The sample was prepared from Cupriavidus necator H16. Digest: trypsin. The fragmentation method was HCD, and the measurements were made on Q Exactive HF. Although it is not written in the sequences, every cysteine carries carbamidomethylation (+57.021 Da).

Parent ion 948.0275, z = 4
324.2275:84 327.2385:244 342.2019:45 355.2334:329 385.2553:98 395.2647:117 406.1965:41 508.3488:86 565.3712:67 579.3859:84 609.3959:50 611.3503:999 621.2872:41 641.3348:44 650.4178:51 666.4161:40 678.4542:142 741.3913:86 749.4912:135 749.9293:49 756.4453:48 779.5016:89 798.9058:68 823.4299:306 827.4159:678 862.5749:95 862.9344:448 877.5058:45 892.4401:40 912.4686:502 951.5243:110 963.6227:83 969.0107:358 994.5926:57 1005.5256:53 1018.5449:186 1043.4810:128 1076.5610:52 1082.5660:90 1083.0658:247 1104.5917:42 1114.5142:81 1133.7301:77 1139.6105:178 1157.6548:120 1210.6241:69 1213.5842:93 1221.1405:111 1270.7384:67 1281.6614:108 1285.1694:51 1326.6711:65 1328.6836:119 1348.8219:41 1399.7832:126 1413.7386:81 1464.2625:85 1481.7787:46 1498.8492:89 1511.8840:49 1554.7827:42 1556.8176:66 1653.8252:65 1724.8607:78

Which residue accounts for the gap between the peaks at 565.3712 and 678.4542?
The peaks are 113.0830 apart, matching leucine or isoleucine (L/I) with residue mass 113.0841.

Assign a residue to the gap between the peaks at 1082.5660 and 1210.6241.
That is a gap of 128.0581, so it matches glutamine (Q) (residue mass 128.0586).

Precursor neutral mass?
3788.081 Da [(m/z − 1.00728) × 4].

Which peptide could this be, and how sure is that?
ALAVPLLALTGLSQYLEVLVAGDSIAQMKPDPEPLR (99%)

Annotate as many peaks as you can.
ion	m/z
y3	385.2553
y5	611.3503
y7	823.4299
y8	951.5243
y9	1082.5660
y10	1210.6241
y11	1281.6614
y11^2+	641.3348
y13	1481.7787
y13^2+	741.3913
y14^2+	798.9058
y15	1653.8252
y15^2+	827.4159
y16	1724.8607
y16^2+	862.9344
y17^2+	912.4686
y18^2+	969.0107
y19^2+	1018.5449
y20^2+	1083.0658
y21^2+	1139.6105
y22^2+	1221.1405
y23^2+	1285.1694
y24^2+	1328.6836
y26^2+	1413.7386
y27^2+	1464.2625
b4	355.2334
b6	565.3712
b7	678.4542
b8	749.4912
b9	862.5749
b10	963.6227
b12	1133.7301
b14	1348.8219
b15	1511.8840
a4	327.2385
int(PLL)	324.2275
int(LEV)	342.2019
int(PLLA)	395.2647
int(YLE)	406.1965
int(PLLAL)	508.3488
int(PLLALT)	609.3959

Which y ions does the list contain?
y3, y5, y7, y8, y9, y10, y11, y13, y14, y15, y16, y17, y18, y19, y20, y21, y22, y23, y24, y26 and y27.